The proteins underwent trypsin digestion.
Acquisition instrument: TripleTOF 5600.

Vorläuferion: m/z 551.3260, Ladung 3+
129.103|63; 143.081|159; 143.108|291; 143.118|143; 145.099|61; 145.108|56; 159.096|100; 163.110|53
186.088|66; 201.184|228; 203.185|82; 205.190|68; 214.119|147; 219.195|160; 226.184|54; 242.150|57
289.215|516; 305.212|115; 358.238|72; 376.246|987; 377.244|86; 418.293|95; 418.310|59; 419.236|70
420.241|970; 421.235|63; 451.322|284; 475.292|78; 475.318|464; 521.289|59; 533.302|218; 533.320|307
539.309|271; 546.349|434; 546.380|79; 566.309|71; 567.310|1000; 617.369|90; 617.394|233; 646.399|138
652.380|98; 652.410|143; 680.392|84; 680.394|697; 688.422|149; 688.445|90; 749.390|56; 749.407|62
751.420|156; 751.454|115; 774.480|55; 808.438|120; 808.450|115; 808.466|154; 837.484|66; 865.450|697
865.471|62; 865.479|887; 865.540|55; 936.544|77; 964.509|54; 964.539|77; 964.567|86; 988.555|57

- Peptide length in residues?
  Peptide length = 11 residues.

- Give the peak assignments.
  * 451.322 = y1
* 751.420 = y4
* 865.471 = y5
* 964.539 = y6
* 376.246 = b1
* 617.394 = b4
* 688.422 = b5
* 566.309 = y8-NH3++
* 305.212 = tag ion

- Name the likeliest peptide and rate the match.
  [+304.2054]-AAGIAVNENGK[+304.2054]
Posterior probability: 99%

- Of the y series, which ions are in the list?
  y1, y4, y5 and y6.